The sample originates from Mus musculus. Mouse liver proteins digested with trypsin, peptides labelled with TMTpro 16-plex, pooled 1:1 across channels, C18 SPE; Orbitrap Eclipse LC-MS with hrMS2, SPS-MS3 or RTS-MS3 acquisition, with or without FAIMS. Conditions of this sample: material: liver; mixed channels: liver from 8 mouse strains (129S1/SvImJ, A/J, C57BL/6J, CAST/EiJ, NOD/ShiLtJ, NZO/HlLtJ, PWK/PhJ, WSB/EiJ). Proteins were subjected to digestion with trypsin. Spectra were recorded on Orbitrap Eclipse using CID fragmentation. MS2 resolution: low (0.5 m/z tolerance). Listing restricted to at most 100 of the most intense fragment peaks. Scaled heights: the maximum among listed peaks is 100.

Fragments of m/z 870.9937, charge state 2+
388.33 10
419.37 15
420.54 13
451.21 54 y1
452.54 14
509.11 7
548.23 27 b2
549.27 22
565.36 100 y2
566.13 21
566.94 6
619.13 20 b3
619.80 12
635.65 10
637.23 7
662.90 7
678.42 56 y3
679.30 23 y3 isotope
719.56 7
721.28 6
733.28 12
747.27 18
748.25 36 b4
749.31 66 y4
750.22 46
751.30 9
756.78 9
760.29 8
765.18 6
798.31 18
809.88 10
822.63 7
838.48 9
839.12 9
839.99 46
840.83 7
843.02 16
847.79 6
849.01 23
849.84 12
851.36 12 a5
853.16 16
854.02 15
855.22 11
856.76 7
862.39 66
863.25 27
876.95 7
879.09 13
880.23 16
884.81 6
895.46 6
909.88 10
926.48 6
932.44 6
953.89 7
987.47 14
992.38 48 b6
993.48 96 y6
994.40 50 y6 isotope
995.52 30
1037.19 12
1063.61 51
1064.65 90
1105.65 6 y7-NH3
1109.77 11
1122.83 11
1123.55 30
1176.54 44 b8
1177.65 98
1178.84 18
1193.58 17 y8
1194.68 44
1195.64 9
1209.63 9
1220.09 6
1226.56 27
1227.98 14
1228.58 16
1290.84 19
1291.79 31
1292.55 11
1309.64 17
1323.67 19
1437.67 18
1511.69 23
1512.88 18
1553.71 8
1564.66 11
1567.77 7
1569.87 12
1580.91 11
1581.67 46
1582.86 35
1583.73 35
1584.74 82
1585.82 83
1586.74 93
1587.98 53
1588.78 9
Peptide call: [TMTpro]-NEAEMLAINK[TMTpro]
Probability: 0.99
Modifications: a TMTpro tag on the N-terminus and a TMTpro tag on K10; Elemental formula: C63[13C]14H131N15[15N]4O23S; Share of listed intensity explained: 27%; Bonds covered: 7 of 9; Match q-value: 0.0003; Source protein: Pyrethroid hydrolase Ces2e (Ces2e, Q8BK48); Protein positions: 296-305; Residues the ladder does not order: N1-E2, M5-L6